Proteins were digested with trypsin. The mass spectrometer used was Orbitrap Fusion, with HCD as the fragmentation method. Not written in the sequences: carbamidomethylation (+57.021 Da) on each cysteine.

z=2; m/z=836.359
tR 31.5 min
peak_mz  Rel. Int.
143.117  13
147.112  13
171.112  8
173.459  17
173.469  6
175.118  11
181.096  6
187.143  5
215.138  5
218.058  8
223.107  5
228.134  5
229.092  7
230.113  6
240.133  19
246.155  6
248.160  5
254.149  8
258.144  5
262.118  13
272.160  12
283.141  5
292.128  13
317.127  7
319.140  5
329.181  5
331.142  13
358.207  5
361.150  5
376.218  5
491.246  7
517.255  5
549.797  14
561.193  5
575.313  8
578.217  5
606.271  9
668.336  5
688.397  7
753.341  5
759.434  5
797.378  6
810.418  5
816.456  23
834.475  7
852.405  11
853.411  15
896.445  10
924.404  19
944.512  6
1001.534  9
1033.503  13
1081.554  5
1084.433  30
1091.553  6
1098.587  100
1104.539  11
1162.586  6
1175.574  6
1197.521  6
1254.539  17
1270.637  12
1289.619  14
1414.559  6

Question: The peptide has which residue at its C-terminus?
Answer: Lysine (K)

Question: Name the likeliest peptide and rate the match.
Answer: GTVCGLCGNFDDQTK
Confidence in the match: confident, 99%

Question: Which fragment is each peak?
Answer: y1 (147.112), b3-H2O (240.133), y2 (248.160), b3 (258.144), int. VCG (317.127), int. GNF (319.140), int. CGL (331.142), y3-H2O (358.207), y3 (376.218), y4 (491.246), y5 (606.271), y6 (753.341), y8 (924.404), y9 (1084.433), y10 (1197.521), y11 (1254.539), y12 (1414.559)

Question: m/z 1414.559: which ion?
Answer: The annotation at m/z 1414.559 is y12, which stands for the last 12 residues (CGLCGNFDDQTK), charge 1+.

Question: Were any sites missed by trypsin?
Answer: No.

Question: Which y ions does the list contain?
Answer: y1, y2, y3, y4, y5, y6, y8, y9, y10, y11 and y12.

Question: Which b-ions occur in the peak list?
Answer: b3.